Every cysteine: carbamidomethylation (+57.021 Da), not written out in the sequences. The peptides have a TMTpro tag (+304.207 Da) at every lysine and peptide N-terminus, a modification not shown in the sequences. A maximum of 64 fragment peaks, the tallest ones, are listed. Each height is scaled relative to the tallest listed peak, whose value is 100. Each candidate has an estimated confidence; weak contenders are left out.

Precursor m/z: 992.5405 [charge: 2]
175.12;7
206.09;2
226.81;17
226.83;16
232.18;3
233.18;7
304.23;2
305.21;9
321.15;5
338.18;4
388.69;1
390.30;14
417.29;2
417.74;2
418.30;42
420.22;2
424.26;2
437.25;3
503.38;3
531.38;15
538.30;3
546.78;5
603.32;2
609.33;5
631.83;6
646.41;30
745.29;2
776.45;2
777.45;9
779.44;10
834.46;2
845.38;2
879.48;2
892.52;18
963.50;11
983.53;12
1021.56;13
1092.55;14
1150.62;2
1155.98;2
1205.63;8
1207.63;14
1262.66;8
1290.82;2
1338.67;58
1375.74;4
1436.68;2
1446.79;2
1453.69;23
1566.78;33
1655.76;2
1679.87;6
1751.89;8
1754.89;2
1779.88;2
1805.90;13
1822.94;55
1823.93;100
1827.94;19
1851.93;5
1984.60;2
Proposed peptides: {"LIDMGEEIGLATVYR": "confident"}
Formula: C82[13C]7H147N19[15N]2O27S
Residues whose order the peaks leave open: none
Peak identities: 175.12 y(1)+ +R | 338.18 y(2)+ +Y | 437.25 y(3)+ +V | 538.30 y(4)+ +T | 609.33 y(5)+ +A | 779.44 y(7)+ +GL | 892.52 y(8)+ +I | 1021.56 y(9)+ +E | 1150.62 y(10)+ +E | 1207.63 y(11)+ +G | 1338.67 y(12)+ +M | 1453.69 y(13)+ +D | 1566.78 y(14)+ +I | 418.30 b(1)+ +L | 531.38 b(2)+ +I | 646.41 b(3)+ +D | 777.45 b(4)+ +M | 834.46 b(5)+ +G | 963.50 b(6)+ +E | 1092.55 b(7)+ +E | 1205.63 b(8)+ +I | 1262.66 b(9)+ +G | 1375.74 b(10)+ +L | 1446.79 b(11)+ +A | 321.15 y(2)-NH3+ | 420.22 y(3)-NH3+ | 1436.68 y(13)-NH3+ | 390.30 a(1)+ | 503.38 a(2)+ | 983.53 prec-H2O++ | 305.21 tag ion

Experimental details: Peptides were produced with trypsin as the protease. Measurements were performed with Orbitrap Fusion Lumos as the instrument.